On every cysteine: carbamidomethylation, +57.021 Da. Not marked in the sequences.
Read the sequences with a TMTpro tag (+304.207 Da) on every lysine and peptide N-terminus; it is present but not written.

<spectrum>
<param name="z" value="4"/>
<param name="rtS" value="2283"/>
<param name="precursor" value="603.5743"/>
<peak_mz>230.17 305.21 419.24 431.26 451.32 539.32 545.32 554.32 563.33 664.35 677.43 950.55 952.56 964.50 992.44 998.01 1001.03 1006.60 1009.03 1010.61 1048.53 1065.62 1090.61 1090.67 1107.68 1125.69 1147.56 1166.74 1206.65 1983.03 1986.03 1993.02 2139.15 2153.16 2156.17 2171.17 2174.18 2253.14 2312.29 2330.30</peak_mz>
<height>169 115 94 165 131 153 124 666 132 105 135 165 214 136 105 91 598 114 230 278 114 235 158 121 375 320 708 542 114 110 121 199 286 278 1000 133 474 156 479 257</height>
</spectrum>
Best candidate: ETESGRNS(ph)PEKGK
How sure: 0.90
Elemental formula: C80[13C]21H171N22[15N]6O36P; Calculated monoisotopic mass: 2410.2675 Da; Precursor mass error: +0.2 ppm; Cleavages seen: 4 of 12; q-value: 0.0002; Source protein: TBC1 domain family member 8B (Tbc1d8b, A3KGB4); Position in protein: 945-957; Neutral mass: 2410.268 Da; Order taken from the database: E1-E3, S4-R6, N7-S8, P9-G12
Assignments:
* 1147.56 = b8-H3PO4
* 1166.74 = y5
* 964.50 = b6
* 451.32 = y1
* 305.21 = tag ion
* 664.35 = b3

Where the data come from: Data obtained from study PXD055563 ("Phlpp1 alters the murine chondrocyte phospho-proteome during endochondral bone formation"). Material from Mus musculus was analysed. The sample: material: chondrocytes; extract: phosphopeptide enriched (Fe-NTA); fraction: 08. Cleavage enzyme: trypsin. Acquisition was done on Orbitrap Fusion Lumos.